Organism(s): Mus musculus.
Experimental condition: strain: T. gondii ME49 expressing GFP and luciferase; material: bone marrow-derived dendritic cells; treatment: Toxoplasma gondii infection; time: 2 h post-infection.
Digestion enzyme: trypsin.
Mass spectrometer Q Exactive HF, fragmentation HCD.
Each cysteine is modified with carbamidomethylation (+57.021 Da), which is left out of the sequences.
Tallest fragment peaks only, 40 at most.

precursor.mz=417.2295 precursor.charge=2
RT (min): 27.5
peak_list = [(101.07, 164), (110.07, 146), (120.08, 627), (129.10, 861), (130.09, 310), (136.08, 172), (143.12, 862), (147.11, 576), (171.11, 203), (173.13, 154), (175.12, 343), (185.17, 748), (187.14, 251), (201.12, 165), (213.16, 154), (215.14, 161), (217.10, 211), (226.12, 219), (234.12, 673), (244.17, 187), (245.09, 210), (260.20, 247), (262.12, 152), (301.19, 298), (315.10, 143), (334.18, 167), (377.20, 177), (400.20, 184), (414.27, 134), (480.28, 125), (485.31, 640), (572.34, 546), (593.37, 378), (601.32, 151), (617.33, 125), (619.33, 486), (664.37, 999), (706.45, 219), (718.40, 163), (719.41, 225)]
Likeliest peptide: NFSPQIK (confidence 99%)
Modified residues: none
Chemical formula: C38H60N10O11
Monoisotopic mass: 832.4443 Da
Mass error: +0.2 ppm
Intensity explained: 40%
Backbone bonds with an ion: 5 of 6
Precursor neutral mass: 832.444 Da
Interpreted peaks: y1-H2O+ = 129.10, a2+ = 234.12, y4+ = 485.31, imm F = 120.08, y1+ = 147.11, y5+ = 572.34, y1-NH3+ = 130.09, y2+ = 260.20, y6+ = 719.41, b2-NH3+ = 245.09, imm Q = 101.07, b2+ = 262.12